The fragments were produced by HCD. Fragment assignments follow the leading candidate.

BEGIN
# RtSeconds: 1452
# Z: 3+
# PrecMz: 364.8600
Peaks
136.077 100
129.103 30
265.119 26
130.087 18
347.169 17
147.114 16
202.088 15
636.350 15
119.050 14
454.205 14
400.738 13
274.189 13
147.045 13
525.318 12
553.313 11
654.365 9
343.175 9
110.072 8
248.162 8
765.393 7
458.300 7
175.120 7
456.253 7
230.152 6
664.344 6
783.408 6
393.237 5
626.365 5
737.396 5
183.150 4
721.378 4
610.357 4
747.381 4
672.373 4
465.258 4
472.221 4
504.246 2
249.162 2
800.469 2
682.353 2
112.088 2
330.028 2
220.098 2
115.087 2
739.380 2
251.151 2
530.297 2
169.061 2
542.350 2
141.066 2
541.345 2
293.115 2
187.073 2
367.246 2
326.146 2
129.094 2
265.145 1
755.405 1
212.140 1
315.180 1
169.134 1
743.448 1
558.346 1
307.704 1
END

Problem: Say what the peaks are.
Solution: 112.09 [Imm-R-NH3] | 129.10 [y(1)-H2O] | 130.09 [y(1)-NH3] | 136.08 [Imm-Y] | 147.11 [y(1)] | 169.06 [EG-H2O internal] | 187.07 [EG internal] | 230.15 [y(2)-H2O] | 248.16 [y(2)] | 265.12 [a(2)] | 293.12 [b(2)] | 307.70 [y(5)^2+] | 343.18 [GER internal] | 367.25 [RPL internal] | 400.74 [y(7)^2+] | 456.25 [y(8)-H2O^2+] | 458.30 [y(4)] | 465.26 [y(8)^2+] | 472.22 [EGER internal] | 743.45 [y(6)] | 800.47 [y(7)]

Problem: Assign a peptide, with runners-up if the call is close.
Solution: YEGERPLTK
Assignment confidence: 90%

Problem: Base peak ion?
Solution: At m/z 136.077 the ion is Imm-Y, which denotes the immonium ion of tyrosine.

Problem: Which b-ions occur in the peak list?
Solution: b2.

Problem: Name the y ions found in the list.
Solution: y1, y2, y4, y5, y6, y7 and y8.

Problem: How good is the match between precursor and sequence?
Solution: Compared with the calculated m/z (364.8610), the error amounts to -2.7 ppm.